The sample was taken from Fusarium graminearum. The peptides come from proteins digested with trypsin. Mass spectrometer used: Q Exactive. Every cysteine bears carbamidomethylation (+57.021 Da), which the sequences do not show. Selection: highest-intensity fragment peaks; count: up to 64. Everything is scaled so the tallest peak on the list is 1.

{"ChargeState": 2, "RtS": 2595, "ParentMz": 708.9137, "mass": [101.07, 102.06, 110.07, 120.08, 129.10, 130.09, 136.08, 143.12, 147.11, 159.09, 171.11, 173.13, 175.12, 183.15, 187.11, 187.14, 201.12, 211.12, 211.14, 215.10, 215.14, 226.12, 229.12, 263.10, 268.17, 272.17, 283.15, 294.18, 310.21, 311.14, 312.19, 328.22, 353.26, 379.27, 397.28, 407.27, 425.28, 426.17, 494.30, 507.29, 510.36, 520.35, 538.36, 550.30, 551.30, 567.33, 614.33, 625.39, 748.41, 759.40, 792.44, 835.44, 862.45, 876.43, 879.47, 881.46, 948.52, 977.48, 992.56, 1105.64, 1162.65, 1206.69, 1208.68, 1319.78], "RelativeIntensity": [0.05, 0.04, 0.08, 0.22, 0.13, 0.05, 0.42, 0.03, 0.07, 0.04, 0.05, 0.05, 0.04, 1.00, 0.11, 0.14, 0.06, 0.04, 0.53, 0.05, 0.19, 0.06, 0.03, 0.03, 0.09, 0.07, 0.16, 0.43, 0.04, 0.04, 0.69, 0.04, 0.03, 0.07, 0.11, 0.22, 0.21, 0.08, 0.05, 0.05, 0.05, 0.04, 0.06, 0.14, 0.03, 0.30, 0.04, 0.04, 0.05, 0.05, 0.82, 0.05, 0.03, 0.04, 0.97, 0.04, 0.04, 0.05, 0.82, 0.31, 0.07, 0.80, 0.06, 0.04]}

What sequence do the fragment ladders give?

From precursor m/z 708.9137 and charge 2+, the neutral mass comes to 1415.813 Da.

Starting from water plus a proton (19.018), the y series reads from the C-terminus:
y1 175.12: +156.10 = R
y2 272.17: +97.05 = P
y(n) 567.33: +295.16 = an unread stretch
y(n) 792.44: +225.11 = perhaps P + Q (order unknown)
y(n) 879.47: +87.03 = S
y(n) 992.56: +113.09 = L/I
y(n) 1105.64: +113.08 = L/I
y(n) 1206.69: +101.05 = T
y(n) 1319.78: +113.09 = L/I
What is left from the last y ion to MH+: 97.04 = P

b ladder from the N-terminus, baseline proton = 1.007:
b2 211.14: +210.13 = perhaps L/I + P (order unknown)
b3 312.19: +101.05 = T
b4 425.28: +113.09 = L/I
b5 538.36: +113.08 = L/I
b6 625.39: +87.03 = S

Sequence with mass gaps: PLTLLS[225.11][295.16]PR. L stands for leucine or isoleucine, which have the same mass.

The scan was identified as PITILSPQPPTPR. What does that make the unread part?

Gap 225.11 -> PQ (225.111)
Gap 295.16 -> PPT (295.153)
Peptide mass: 1415.814 Da (calculated).

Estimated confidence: 0.99
Ions assigned:
* 101.07 = immonium Q
* 173.13 = internal-LS-CO
* 175.12 = y1
* 183.15 = a2
* 187.14 = internal-IT-CO
* 201.12 = internal-LS
* 211.14 = b2
* 215.14 = internal-IT
* 226.12 = internal-PQ
* 272.17 = y2
* 294.18 = b3-H2O
* 310.21 = internal-ITI-H2O
* 312.19 = b3
* 328.22 = internal-ITI
* 397.28 = a4
* 407.27 = b4-H2O
* 425.28 = b4
* 510.36 = a5
* 520.35 = b5-H2O
* 538.36 = b5
* 550.30 = y5-NH3
* 567.33 = y5
* 625.39 = b6
* 792.44 = y7
* 862.45 = y8-NH3
* 879.47 = y8
* 992.56 = y9
* 1105.64 = y10
* 1206.69 = y11
* 1319.78 = y12